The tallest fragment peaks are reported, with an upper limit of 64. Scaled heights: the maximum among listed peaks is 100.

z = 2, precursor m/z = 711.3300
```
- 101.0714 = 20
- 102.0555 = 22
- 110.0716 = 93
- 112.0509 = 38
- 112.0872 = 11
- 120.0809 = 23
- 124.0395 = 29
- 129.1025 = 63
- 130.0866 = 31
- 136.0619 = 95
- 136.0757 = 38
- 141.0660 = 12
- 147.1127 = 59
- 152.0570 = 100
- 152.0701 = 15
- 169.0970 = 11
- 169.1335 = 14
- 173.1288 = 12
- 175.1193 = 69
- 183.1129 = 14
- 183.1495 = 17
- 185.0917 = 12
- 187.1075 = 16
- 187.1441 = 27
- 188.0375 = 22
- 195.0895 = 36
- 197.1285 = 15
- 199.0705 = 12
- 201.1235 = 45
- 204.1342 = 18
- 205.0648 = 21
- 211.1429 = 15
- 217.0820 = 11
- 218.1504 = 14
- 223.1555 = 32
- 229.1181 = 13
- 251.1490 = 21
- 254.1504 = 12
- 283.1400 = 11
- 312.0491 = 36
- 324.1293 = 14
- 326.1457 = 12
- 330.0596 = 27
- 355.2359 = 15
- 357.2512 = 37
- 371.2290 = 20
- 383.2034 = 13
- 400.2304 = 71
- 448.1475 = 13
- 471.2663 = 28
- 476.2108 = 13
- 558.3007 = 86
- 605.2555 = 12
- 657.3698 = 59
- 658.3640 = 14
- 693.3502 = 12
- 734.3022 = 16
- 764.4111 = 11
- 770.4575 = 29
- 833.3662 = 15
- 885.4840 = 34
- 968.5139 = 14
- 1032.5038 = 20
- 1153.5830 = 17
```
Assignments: 558.3007 (y6+), 400.2304 (y4+), 175.1193 (y1+), 657.3698 (y7+), 885.4840 (y9+), 770.4575 (y8+), 471.2663 (y5+), 205.0648 (b2+), 1032.5038 (y10+), 371.2290 (internal-LVSA), 968.5139 (y10-CH4SO+), 383.2034 (y4-NH3+), 326.1457 (b5-CH4SO+), 141.0660 (b2-CH4SO+), 112.0872 (imm. R-NH3)
Best match: GM(+15.99)GGAM(+15.99)DLVSAPGAR (high, 99%)
Molecular formula: C56H96N18O21S2
Precursor error: +1.1 ppm
Bonds covered: 9 of 14
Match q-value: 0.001
Protein's organism: Caenorhabditis elegans
Order not fixed by the main ion series: G1-M2, G3-A5, P12-A14

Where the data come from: Species listed for the study: Caenorhabditis elegans and Homo sapiens. Cleaved with trypsin. Instrument: Q Exactive HF, HCD.